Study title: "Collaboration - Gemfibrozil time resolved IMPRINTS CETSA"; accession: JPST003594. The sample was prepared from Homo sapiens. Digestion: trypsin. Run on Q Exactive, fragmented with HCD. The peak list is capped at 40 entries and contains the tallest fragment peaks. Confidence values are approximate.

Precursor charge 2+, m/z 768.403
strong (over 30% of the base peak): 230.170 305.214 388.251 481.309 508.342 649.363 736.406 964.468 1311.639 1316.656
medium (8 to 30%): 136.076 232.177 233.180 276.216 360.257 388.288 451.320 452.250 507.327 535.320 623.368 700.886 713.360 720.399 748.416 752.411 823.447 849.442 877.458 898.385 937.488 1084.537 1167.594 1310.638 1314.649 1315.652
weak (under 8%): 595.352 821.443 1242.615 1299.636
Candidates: {"[TMTpro]-M[Oxidation]FNAEN[Deamidated]GK[TMTpro]": "confident, 99%"}
Modifications: a TMTpro tag on the N-terminus, oxidation on M1, deamidation on N6 and a TMTpro tag on K8
Formula: C54[13C]14H108N12[15N]4O21S
Share of listed intensity explained: 48%
Bonds covered: 7 of 7
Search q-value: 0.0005
Protein: Transaldolase (TALDO1, P37837)
Protein positions: 330-337
Species: Homo sapiens
Stretches of unproven order: none
Peak labels: cleaved tag (305.214) | y1 (451.320) | b1 (452.250) | y2 (508.342) | b2-64 (535.320) | y3 (623.368) | b3-64 (649.363) | b3 (713.360) | b4-64 (720.399) | parent-64^2 (736.406) | y4 (752.411) | y5 (823.447) | b5-64 (849.442) | y6 (937.488) | b6-64 (964.468)